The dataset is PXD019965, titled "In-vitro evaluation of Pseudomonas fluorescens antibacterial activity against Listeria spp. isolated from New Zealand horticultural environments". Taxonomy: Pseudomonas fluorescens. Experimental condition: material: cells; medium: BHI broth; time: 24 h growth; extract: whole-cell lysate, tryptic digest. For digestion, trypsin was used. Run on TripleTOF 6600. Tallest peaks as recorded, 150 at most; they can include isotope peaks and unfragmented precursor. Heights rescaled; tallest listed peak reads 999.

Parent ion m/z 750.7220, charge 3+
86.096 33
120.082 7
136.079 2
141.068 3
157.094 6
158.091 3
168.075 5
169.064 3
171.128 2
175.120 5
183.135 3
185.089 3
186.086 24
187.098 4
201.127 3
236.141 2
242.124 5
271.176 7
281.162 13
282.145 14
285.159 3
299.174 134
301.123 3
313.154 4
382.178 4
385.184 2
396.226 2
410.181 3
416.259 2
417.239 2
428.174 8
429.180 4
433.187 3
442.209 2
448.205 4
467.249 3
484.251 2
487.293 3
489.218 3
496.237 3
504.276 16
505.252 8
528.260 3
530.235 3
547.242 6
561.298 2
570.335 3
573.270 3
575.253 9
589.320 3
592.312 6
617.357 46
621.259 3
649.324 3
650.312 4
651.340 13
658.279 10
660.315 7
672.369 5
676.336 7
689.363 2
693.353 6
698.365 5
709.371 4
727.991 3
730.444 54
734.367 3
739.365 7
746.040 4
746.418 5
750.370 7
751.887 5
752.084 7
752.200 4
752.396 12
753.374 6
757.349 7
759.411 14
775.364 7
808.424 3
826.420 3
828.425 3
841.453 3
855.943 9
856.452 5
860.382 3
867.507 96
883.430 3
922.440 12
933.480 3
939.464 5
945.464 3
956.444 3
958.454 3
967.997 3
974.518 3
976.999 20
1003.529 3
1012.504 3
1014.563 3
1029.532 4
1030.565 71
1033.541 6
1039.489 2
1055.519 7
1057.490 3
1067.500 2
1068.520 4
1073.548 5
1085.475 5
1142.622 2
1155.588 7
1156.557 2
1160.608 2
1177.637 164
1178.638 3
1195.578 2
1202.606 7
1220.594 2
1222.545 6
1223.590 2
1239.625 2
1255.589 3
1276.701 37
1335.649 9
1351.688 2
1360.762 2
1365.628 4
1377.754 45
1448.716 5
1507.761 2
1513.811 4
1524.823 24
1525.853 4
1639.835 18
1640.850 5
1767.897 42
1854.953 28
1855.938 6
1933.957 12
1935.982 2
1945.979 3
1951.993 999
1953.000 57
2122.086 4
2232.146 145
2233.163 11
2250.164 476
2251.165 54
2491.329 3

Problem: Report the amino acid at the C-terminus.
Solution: It is arginine (R).

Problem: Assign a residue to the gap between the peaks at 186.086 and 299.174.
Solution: The interval measures 113.088 and matches leucine or isoleucine (L/I), residue mass 113.084.

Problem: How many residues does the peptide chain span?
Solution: A total of 20 residues.

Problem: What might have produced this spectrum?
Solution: QGLPSGADFTVFYHLLSIER, 0.99

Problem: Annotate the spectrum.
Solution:
- 175.12: y1
- 417.24: y3
- 504.28: y4
- 617.36: y5
- 730.44: y6
- 867.51: y7
- 1030.57: y8
- 1177.64: y9
- 589.32: y9²⁺
- 1276.70: y10
- 1377.75: y11
- 1524.82: y12
- 1639.84: y13
- 855.94: y14²⁺
- 1767.90: y15
- 1854.95: y16
- 1951.99: y17
- 2122.09: y19
- 186.09: b2
- 299.17: b3
- 396.23: b4
- 1220.59: b12
- 1160.61: y9-NH3
- 1933.96: y17-H2O
- 968.00: y17-NH3²⁺
- 168.08: b2-H2O
- 281.16: b3-H2O
- 282.15: b3-NH3
- 956.44: b10-H2O
- 1055.52: b11-H2O
- 1365.63: b13-H2O
- 1029.53: b19-H2O²⁺
- 158.09: a2
- 271.18: a3
- 2250.16: p
- 428.17: internal PSGAD
- 86.10: imm. L/I
- 120.08: imm. F
- 429.18: internal PSGAD+i
- 856.45: y14²⁺+i
- 1178.64: y9+i
- 1640.85: y13+i
- 1953.00: y17+i
- 2251.17: p+i

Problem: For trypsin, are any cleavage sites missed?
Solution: None present.

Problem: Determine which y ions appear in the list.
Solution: y1, y3, y4, y5, y6, y7, y8, y9, y10, y11, y12, y13, y14, y15, y16, y17 and y19.